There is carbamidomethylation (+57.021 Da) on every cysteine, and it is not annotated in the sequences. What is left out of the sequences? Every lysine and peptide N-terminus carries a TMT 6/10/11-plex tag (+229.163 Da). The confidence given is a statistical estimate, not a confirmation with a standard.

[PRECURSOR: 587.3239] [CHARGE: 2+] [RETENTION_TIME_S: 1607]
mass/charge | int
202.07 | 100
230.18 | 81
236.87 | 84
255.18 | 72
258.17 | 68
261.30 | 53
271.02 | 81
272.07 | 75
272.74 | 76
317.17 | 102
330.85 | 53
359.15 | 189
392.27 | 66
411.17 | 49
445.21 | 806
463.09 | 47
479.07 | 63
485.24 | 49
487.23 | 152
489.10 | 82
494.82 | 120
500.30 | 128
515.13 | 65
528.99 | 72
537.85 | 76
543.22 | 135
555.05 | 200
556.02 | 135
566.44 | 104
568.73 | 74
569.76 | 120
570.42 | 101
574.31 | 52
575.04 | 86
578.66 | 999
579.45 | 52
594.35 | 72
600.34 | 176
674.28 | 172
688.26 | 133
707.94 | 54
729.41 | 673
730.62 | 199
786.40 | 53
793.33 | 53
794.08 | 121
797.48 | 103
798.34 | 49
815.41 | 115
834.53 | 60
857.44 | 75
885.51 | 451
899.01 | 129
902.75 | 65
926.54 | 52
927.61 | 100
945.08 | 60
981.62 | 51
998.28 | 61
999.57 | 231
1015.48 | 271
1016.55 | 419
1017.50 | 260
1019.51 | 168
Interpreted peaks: 445.21 (y4) | 574.31 (y5) | 815.41 (y7) | 359.15 (b1) | 487.23 (b2) | 600.34 (b3) | 729.41 (b4) | 786.40 (b5) | 885.51 (b6) | 999.57 (b7) | 981.62 (b7-H2O) | 857.44 (a6) | 578.66 (parent-H2O++)
Sequences that fit:
* EQLEGVNR (99%)
Modifications: only the fixed ones | Chemical formula: C46[13C]4H85N14[15N]O17 | Calculated mass: 1172.6352 Da | Bonds covered: 7 of 7 | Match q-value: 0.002 | Taxon: Homo sapiens | Measured neutral mass: 1172.633 Da | Order not fixed by the main ion series: none

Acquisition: Organism of origin: Homo sapiens. Recorded for this sample: fraction: 5. Digested with trypsin. Measured on Orbitrap Fusion Lumos (CID). The fragment scans are low resolution (about ±0.5 m/z).